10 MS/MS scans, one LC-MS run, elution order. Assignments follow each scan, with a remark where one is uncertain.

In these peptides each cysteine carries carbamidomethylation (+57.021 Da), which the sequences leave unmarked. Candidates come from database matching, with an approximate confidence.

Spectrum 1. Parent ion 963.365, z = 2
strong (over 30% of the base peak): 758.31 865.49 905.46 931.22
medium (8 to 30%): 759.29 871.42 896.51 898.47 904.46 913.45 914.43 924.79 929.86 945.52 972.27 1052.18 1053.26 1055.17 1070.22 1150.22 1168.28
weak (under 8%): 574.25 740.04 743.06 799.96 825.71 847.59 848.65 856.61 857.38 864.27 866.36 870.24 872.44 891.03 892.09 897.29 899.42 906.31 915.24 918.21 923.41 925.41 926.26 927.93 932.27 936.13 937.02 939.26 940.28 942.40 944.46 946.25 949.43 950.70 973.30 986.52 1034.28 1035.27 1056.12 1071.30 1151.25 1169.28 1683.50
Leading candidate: TQS[+79.9663]SS[+79.9663]CEDLPSTTQPK
Confidence: 40%
Alternative assignments: TQS[+79.9663]S[+79.9663]SCEDLPSTTQPK [25%]; TQSS[+79.9663]S[+79.9663]CEDLPSTTQPK [20%]
Too few site-determining ions to place the modification firmly.
Neutral mass: 1924.715 Da
Explained peaks, taking the likeliest candidate: 574.25: y5, 758.31: y7, 759.29: y7 isotope, 799.96: y14-H3PO4++, 871.42: y8, 872.44: y8 isotope, 914.43: prec-H3PO4++, 986.52: y9, 1055.17: b8, 1056.12: b8 isotope, 1070.22: b9-H3PO4, 1071.30: b9-H3PO4 isotope, 1150.22: b9-H2O, 1168.28: b9, 1169.28: b9 isotope

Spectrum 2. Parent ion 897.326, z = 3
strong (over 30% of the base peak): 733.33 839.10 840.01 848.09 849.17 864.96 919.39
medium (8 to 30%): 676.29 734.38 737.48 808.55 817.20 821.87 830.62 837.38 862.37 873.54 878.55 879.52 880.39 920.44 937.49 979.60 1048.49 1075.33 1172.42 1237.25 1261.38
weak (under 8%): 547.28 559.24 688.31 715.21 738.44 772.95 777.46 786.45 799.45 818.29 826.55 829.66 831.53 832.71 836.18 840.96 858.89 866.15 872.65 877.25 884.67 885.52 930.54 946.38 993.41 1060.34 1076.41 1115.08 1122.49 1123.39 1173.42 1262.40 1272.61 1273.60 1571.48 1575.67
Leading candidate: DEGEQEEEEGET[+79.9663]EAEGEGEEAEAK
Confidence: 99%
Mods: phosphorylation on T12
Bonds covered: 16 of 23
Neutral mass: 2688.956 Da
Explained peaks: 547.28: y5, 559.24: b5, 676.29: y6, 688.31: b6, 733.33: y7, 734.38: y7 isotope, 737.48: b13-H3PO4++, 772.95: b14-H3PO4++, 786.45: b13++, 808.55: y15++, 817.20: b7, 818.29: b7 isotope, 821.87: b14++, 837.38: b15-H3PO4++, 862.37: y8, 864.96: prec-H3PO4+++, 877.25: b15-H2O++, 919.39: y9, 920.44: y9 isotope, 930.54: b17-H3PO4++, 937.49: y17++, 946.38: b8, 979.60: b17++, 1048.49: y10, 1075.33: b9, 1076.41: b9 isotope, 1172.42: b21++, 1237.25: b22++, 1261.38: b11, 1262.40: b11 isotope, 1272.61: b23++, 1571.48: b13

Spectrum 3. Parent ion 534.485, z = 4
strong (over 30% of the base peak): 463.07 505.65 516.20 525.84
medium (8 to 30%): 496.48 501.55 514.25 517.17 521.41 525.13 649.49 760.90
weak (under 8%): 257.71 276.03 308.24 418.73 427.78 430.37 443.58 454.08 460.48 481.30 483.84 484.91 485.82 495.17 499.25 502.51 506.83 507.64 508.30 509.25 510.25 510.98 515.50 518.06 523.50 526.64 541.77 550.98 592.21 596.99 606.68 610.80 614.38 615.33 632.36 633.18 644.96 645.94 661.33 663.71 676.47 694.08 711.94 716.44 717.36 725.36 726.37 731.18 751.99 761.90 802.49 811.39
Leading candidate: GNKS[+79.9663]PS[+79.9663]PPPDGSPAATPEIR
Confidence: 30%
Alternative assignments: GNKS[+79.9663]PSPPPDGS[+79.9663]PAATPEIR [30%]; GNKSPS[+79.9663]PPPDGS[+79.9663]PAATPEIR [25%]
Too few site-determining ions to place the modification firmly.
Neutral mass: 2133.911 Da
Explained peaks, taking the likeliest candidate: 463.07: b8++ or b9-H3PO4++, 514.25: y4, 615.33: y5, 649.49: y18-H2O+++, 676.47: b14-H3PO4++, 711.94: b15-H3PO4++, 731.18: b6, 760.90: b15++

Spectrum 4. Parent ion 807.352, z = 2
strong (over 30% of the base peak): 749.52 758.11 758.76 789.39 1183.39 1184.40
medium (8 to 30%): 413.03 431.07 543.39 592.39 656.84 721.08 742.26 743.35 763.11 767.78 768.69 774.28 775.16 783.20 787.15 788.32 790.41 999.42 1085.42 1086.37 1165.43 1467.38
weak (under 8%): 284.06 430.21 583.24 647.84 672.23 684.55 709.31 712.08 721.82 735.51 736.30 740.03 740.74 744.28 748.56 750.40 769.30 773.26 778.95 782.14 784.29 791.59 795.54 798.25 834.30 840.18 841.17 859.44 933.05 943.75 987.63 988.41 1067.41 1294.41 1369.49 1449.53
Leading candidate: ATEEPSGTGS[+79.9663]DELIK
Confidence: 95%
Mods: phosphorylation on S10
Bonds covered: 7 of 14
Neutral mass: 1612.689 Da
Explained peaks: 284.06: b3-H2O, 413.03: b4-H2O, 431.07: b4, 543.39: y11-H3PO4++, 592.39: y11++, 656.84: y12++, 672.23: b7, 721.08: y13++, 758.11: prec-H3PO4++, 773.26: b8, 798.25: prec-H2O++, 841.17: y7, 999.42: y9, 1085.42: y11-H3PO4, 1165.43: y11-H2O, 1183.39: y11, 1184.40: y11 isotope, 1294.41: y12-H2O, 1369.49: b14-H3PO4, 1449.53: b14-H2O, 1467.38: b14

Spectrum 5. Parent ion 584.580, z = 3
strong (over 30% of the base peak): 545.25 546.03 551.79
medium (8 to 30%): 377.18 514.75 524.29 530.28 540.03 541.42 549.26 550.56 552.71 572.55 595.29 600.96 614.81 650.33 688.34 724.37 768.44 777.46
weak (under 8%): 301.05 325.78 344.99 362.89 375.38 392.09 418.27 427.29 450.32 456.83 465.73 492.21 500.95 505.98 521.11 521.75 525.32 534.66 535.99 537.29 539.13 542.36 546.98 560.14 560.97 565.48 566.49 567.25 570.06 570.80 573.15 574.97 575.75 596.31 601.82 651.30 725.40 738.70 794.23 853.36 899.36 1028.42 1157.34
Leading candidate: VVS[+79.9663]STSEEEEAFTEK
Confidence: 60%
Alternative assignments: VVSS[+79.9663]TSEEEEAFTEK [30%]
Too few site-determining ions to place the modification firmly.
Neutral mass: 1750.718 Da
Explained peaks, taking the likeliest candidate: 377.18: y3, 427.29: y7++, 450.32: b8++, 465.73: b9-H3PO4++, 514.75: b9++, 524.29: y4, 525.32: y4 isotope, 530.28: b10-H3PO4++, 551.79: prec-H3PO4+++, 595.29: y5, 596.31: y5 isotope, 614.81: b11++, 650.33: y11++, 688.34: b12++, 724.37: y6, 725.40: y6 isotope, 768.44: y13-H2O++, 777.46: y13++, 853.36: y7, 899.36: b8, 1028.42: b9, 1157.34: b10

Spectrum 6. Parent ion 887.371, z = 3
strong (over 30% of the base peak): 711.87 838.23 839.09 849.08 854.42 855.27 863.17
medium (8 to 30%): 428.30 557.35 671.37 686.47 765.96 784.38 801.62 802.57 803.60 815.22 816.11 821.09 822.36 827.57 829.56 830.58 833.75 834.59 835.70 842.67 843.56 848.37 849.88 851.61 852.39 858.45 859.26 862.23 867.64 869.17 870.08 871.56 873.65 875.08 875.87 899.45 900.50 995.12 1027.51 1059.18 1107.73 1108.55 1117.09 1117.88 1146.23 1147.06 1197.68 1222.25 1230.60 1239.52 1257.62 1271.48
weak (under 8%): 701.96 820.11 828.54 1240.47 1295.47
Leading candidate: EKS[+79.9663]SDDTTDAQMDEQDLNEPLAK
Confidence: 35%
Alternative assignments: EKSS[+79.9663]DDTTDAQMDEQDLNEPLAK [35%]; EKSSDDTT[+79.9663]DAQMDEQDLNEPLAK [15%]; EKSSDDT[+79.9663]TDAQMDEQDLNEPLAK [15%]
Too few site-determining ions to place the modification firmly.
Neutral mass: 2659.091 Da
Explained peaks, taking the likeliest candidate: 428.30: y4, 557.35: y5, 671.37: y6, 701.96: y12++, 765.96: y13++, 784.38: y7, 801.62: y14++, 854.42: prec-H3PO4+++, 899.45: y8, 900.50: y8 isotope, 1027.51: y9, 1059.18: b9, 1117.09: b19++, 1222.25: b21++, 1271.48: y11

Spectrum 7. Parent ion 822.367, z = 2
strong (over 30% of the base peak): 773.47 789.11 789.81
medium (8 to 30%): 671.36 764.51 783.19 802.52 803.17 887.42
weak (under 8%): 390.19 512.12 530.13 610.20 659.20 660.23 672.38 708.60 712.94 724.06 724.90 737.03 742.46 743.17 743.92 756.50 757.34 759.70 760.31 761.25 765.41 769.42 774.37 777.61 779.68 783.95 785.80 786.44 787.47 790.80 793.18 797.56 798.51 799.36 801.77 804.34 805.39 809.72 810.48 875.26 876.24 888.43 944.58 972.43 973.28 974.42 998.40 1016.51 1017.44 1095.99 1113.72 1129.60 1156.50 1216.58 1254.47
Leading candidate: MS[+79.9663]ESLETDPAITAAK
Confidence: 90%
Alternative assignments: MSES[+79.9663]LETDPAITAAK [10%]
Too few site-determining ions to place the modification firmly.
Mods: phosphorylation on S2
Bonds covered: 5 of 14
Neutral mass: 1642.719 Da
Explained peaks, taking the likeliest candidate: 390.19: y4, 530.13: b5-H3PO4, 659.20: b6-H3PO4, 660.23: b6-H3PO4 isotope, 671.36: y7, 672.38: y7 isotope, 760.31: b7-H3PO4, 761.25: b7-H3PO4 isotope, 773.47: prec-H3PO4++, 786.44: y8, 787.47: y8 isotope, 875.26: b8-H3PO4, 876.24: b8-H3PO4 isotope, 887.42: y9, 888.43: y9 isotope, 972.43: b9-H3PO4, 973.28: b8, 974.42: b8 isotope, 1016.51: y10, 1017.44: y10 isotope, 1156.50: b11-H3PO4

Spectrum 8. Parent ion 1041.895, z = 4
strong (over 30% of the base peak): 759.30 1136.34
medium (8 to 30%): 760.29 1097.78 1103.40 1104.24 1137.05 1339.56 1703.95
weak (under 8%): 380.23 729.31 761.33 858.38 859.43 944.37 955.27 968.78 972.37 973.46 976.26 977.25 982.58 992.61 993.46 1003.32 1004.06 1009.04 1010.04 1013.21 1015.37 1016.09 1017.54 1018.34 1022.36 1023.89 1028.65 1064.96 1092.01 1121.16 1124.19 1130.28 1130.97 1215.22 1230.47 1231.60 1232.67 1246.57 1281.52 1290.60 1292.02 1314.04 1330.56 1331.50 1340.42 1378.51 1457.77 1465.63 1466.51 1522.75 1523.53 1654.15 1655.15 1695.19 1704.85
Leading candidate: EETEYEYS[+79.9663]GSEEEDDS[+79.9663]HGEEGEPSSIMNVPGESTLR
Confidence: 20%
Alternative assignments: EETEYEYSGS[+79.9663]EEEDDS[+79.9663]HGEEGEPSSIMNVPGESTLR [20%]; EETEYEYS[+79.9663]GS[+79.9663]EEEDDSHGEEGEPSSIMNVPGESTLR [15%]
Too few site-determining ions to place the modification firmly.
Neutral mass: 4163.551 Da
Explained peaks, taking the likeliest candidate: 380.23: y7++, 759.30: y7, 760.29: y7 isotope, 858.38: y8, 859.43: y8 isotope, 944.37: b7, 972.37: y9, 973.46: y9 isotope, 1013.21: b8-H3PO4, 1097.78: y21-H3PO4++, 1103.40: y10, 1290.60: b22-H3PO4++, 1339.56: b22++, 1654.15: b28++, 1703.95: b29++

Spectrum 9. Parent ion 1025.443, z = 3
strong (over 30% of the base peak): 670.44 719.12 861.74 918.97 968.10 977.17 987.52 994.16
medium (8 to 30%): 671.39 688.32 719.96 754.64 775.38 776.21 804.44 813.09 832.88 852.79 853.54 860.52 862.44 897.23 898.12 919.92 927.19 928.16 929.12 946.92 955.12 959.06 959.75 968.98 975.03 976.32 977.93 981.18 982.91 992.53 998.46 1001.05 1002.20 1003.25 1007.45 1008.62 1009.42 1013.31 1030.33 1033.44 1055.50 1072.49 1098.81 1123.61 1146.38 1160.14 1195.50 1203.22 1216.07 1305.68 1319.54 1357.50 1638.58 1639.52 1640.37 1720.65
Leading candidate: CYDS[+79.9663]PPSS[+79.9663]PEMNIPSLNNQLPVDAIR
Confidence: 40%
Alternative assignments: CYDS[+79.9663]PPS[+79.9663]SPEMNIPSLNNQLPVDAIR [10%]; CYDSPPS[+79.9663]S[+79.9663]PEMNIPSLNNQLPVDAIR [5%]
Too few site-determining ions to place the modification firmly.
Neutral mass: 3073.307 Da
Explained peaks, taking the likeliest candidate: 670.44: y6, 671.39: y6 isotope, 719.12: y13++, 775.38: y14++, 832.88: y15++, 968.10: b16++, 976.32: b17-H3PO4++, 1033.44: b18-H3PO4++, 1146.38: b19++, 1203.22: b20++, 1638.58: b13, 1639.52: b13 isotope

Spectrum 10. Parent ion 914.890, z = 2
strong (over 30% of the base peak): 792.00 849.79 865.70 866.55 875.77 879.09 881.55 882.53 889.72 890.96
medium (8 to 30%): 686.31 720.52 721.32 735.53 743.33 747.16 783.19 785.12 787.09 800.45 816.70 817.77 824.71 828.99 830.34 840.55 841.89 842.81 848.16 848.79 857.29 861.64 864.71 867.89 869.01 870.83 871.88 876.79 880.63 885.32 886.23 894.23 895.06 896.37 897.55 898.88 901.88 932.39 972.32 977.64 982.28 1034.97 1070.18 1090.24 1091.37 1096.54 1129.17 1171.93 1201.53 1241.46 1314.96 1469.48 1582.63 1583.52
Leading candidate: QLT[+79.9663]VESDESGDDLLDI
Confidence: 60%
Alternative assignments: QLTVES[+79.9663]DESGDDLLDI [25%]
Too few site-determining ions to place the modification firmly.
Neutral mass: 1827.765 Da
Explained peaks, taking the likeliest candidate: 865.70: prec-H3PO4++, 982.28: b8, 1241.46: b11, 1469.48: b13, 1582.63: b14, 1583.52: b14 isotope

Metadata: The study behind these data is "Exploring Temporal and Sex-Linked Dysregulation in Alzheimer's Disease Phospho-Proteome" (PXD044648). Organism: Mus musculus. Hippocampus lysed in 2% SDS with protease/phosphatase inhibitors, FASP digestion with LysC/trypsin, C18 desalting, TiO2 phosphopeptide enrichment; 300 ng injected, randomized; NanoAcquity UPLC with Orbitrap Elite LC-MS/MS. Sample details: material: hippocampus; time: 9 months of age; extract: TiO2-enriched phosphopeptides. enzyme=trypsin. The spectra come from LTQ Orbitrap Elite, and fragmentation was by CID. MS2 resolution: low (0.5 m/z tolerance).